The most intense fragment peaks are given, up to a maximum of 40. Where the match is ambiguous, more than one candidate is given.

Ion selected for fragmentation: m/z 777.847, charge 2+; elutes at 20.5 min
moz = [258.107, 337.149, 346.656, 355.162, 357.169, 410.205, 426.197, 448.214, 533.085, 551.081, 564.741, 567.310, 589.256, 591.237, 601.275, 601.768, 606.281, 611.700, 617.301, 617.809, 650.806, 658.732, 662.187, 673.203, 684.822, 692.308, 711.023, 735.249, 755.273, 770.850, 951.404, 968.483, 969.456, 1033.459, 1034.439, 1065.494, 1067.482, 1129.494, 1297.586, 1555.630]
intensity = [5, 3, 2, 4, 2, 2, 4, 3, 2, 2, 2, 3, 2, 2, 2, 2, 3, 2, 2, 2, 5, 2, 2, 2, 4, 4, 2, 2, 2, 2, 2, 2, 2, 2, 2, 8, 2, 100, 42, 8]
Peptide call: DAAPAPPENPM[+15.9949]SADR (very likely)
Matched intensity: 72% | Cleavages seen: 6 of 14 | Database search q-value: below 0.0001 | Protein match: Two-component receiver protein SpdR (spdR, A0A0H3C6B9) | Residues: 130-144
Peaks accounted for:
448.214,y_4
692.308,y_6
1129.494,y_10
1297.586,y_12
684.822,y_13^2+
258.107,b_3
355.162,b_4
426.197,b_5
1065.494,y_10-CH4SO
337.149,b_4-H2O

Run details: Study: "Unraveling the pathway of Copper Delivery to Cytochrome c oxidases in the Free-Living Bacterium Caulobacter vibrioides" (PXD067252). The sample is from Caulobacter vibrioides NA1000. Sample details: strain: NA1000; material: whole cells. Protease: trypsin. The mass spectrometer was timsTOF Pro.